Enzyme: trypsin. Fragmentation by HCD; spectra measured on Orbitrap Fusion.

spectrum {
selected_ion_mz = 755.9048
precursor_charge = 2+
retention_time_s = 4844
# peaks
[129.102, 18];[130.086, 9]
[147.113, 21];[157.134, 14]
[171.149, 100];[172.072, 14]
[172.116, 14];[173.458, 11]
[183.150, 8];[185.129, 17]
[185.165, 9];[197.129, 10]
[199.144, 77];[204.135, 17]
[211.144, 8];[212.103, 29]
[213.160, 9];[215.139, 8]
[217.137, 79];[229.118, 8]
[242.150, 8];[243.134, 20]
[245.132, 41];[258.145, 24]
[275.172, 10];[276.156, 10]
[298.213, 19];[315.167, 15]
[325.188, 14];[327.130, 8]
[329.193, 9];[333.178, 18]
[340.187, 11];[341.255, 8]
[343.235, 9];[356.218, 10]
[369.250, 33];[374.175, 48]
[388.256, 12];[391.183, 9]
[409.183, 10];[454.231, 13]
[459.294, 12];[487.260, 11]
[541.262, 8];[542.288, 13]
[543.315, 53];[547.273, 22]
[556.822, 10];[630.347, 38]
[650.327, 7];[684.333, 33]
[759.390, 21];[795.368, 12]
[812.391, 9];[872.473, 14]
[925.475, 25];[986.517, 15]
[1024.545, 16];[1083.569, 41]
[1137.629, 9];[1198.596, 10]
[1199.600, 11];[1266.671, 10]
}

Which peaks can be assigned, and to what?
147.113 is y1 +K | 276.156 is y2 +E | 391.183 is y3 +D | 547.273 is y5 +GV | 684.333 is y6 +H | 812.391 is y7 +Q | 925.475 is y8 +L | 1024.545 is y9 +V | 1137.629 is y10 +L | 1266.671 is y11 +E | 245.132 is b2 +ML | 374.175 is b3 +E | 487.260 is b4 +L | 129.102 is y1-H2O | 130.086 is y1-NH3 | 258.145 is y2-H2O | 795.368 is y7-NH3 | 217.137 is a2 | 356.218 is int LEL | 409.183 is int HGVD

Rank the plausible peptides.
MLELVLQHGVDEK [near certain]
Looks chimeric with: VVIDPNLESPIEGK/2 at m/z 755.41, with 199.144 is b2 | 204.135 is y2 | 333.178 is y3 | 543.315 is y5 | 630.347 is y6 | 759.390 is y7 | 872.473 is y8 | 986.517 is y9 | 1083.569 is y10 | 1198.596 is y11